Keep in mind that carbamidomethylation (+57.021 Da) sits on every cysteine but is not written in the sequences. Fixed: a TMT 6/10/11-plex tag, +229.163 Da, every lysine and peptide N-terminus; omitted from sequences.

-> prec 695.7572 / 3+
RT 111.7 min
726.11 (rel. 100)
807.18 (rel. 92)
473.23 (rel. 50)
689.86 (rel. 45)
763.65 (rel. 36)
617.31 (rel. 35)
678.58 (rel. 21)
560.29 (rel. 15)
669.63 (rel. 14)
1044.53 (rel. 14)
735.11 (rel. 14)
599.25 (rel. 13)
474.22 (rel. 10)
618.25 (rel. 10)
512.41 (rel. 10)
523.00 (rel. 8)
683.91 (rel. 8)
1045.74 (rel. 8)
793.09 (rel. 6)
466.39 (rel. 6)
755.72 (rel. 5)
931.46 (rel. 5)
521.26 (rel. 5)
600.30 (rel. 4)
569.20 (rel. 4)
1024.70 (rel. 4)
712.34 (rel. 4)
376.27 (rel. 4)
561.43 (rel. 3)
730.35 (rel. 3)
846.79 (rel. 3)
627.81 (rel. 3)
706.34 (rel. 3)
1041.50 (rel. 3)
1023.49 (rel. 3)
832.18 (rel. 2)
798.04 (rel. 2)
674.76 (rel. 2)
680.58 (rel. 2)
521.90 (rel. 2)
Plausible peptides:
1. SIDSSIVLPLTLGSPK - 0.99
PTMs: only the fixed ones; Molecular formula: C89[13C]8H167N19[15N]2O28; Calculated mass: 2084.2499 Da; Precursor mass error: -0.0 ppm; Bonds covered: 8 of 15; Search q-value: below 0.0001; Measured neutral mass: 2084.250 Da
Interpreted peaks:
726.11	b12-H2O 2+
807.18	b14 2+
473.23	y2
689.86	prec-H2O 3+
763.65	b13 2+
617.31	y4
678.58	b11 2+
560.29	y3
669.63	b11-H2O 2+
1044.53	b8
735.11	b12 2+
599.25	y4-H2O
474.22	y2 M+1
618.25	y4 M+1
512.41	y8-H2O 2+
523.00	b8 2+
683.91	y11 2+
931.46	b7
521.26	y8 2+
712.34	y5-H2O
376.27	y1
561.43	y3 M+1
730.35	y5
1041.50	y8
798.04	b14-H2O 2+

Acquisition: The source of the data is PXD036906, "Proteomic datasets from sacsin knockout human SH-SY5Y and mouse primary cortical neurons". organism=Mus musculus. Proteins were cut into peptides with trypsin. Peptides were fragmented with CID. Fragments were measured at unit resolution, so match them within 0.5 m/z.